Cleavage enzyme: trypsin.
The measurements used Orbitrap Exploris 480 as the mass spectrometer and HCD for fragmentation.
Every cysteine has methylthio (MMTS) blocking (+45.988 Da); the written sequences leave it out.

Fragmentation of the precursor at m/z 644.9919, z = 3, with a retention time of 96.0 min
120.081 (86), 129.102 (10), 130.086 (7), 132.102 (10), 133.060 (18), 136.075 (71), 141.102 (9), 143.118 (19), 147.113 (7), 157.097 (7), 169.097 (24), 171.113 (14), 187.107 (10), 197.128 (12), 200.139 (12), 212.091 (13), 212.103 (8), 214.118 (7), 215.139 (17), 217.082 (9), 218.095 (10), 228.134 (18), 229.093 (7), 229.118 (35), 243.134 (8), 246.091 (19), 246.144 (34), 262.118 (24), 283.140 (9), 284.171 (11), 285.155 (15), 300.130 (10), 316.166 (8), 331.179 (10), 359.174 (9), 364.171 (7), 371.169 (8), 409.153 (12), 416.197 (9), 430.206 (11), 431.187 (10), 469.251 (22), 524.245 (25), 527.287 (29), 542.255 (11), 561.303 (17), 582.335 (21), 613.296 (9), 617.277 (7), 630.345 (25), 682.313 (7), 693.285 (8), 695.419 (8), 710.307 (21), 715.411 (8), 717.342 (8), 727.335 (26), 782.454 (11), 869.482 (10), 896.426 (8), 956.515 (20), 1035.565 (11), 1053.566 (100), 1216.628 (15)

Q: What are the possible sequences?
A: LGMGINMYPSSSLLGQHK (99%)

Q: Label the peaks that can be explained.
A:
1053.566 → y(10)
136.075 → imm(Y)
527.287 → y(10)^2+
469.251 → y(4)
582.335 → y(5)
956.515 → y(9)
143.118 → a(2)
246.091 → int. GMG
285.155 → int. GIN
1216.628 → y(11)
171.113 → b(2)
409.153 → int. NMY
284.171 → y(2)
782.454 → y(7)
1035.565 → y(10)-H2O
331.179 → a(4)
869.482 → y(8)
129.102 → y(1)-H2O
359.174 → b(4)
416.197 → int. MGIN
695.419 → y(6)
717.342 → b(7)
130.086 → y(1)-NH3
147.113 → y(1)

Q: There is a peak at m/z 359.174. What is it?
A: The m/z 359.174 peak is b(4), meaning the first 4 residues (LGMG), charge 1+.

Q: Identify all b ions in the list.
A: b2, b4 and b7.